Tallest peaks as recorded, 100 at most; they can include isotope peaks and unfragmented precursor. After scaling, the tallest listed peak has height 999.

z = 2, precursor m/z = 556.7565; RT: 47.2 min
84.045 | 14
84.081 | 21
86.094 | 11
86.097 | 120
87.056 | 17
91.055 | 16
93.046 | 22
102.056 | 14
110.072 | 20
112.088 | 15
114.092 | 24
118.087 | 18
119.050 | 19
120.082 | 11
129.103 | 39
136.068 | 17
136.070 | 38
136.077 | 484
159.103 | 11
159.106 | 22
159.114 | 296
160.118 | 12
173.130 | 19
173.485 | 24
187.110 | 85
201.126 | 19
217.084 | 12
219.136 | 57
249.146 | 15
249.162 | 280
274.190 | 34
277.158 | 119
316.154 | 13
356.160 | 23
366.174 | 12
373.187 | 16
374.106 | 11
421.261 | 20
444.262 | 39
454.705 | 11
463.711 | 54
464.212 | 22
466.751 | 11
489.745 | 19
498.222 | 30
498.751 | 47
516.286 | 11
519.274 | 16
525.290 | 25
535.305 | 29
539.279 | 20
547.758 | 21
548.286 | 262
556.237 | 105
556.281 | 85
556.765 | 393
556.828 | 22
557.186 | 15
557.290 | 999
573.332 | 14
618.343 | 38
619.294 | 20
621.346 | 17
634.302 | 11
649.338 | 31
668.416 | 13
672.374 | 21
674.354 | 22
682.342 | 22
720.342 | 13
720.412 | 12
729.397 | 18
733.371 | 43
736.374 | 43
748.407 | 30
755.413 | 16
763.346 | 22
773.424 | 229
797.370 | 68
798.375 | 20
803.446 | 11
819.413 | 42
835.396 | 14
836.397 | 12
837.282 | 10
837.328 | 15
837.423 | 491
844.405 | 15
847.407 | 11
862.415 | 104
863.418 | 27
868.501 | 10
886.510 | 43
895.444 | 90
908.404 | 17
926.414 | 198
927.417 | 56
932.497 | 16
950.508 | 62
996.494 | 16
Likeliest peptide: SVEDM[+15.9949]NFRV [confident, 99%]
Elemental formula: C46H73N13O17S
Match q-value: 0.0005
Residues whose order the peaks leave open: S1-V2
Assigned peaks: immonium E-18 84.045; immonium N 87.056; immonium E 102.056; immonium R-17 112.088; y1 118.087; immonium F 120.082; a2 159.114; a2+i 160.118; b2 187.110; y2 274.190; b3 316.154; y3 421.261; y7-18^2 454.705; y7^2 463.711; y7^2+i 464.212; b8^2 498.222; y4 535.305; p-18^2 547.758; p^2 556.765; y5-64 618.343; y5 682.342; y6-64 733.371; y6 797.370; y6+i 798.375; y7-64 862.415; y7-64+i 863.418; y7-18 908.404; y7 926.414; y7+i 927.417
Probable second peptide in the scan: YLTDRVM[+15.9949]TV/2 at m/z 557.28, with y2 219.136; b2 277.158; y3 366.174; y5 621.346; b5 649.338; y6 736.374; b6 748.407; y7 837.423; b7 895.444; y8 950.508; b8 996.494

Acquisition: The sample was obtained from Homo sapiens. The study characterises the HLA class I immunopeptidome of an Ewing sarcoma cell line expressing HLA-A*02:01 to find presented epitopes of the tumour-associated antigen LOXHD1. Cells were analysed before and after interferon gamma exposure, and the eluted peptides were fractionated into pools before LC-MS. Sample details: run type: fraction series; strain: SK-N-MC expressing HLA-A*02:01; material: cells; health: Ewing sarcoma; treatment: interferon gamma; dose: 100 IU/mL; time: 24 h; extract: HLA class I peptides (bb7.2 immunoprecipitation); fraction: 10. Prep note: protease digestion skipped. Fragment spectra were generated by HCD and measured on Orbitrap Fusion.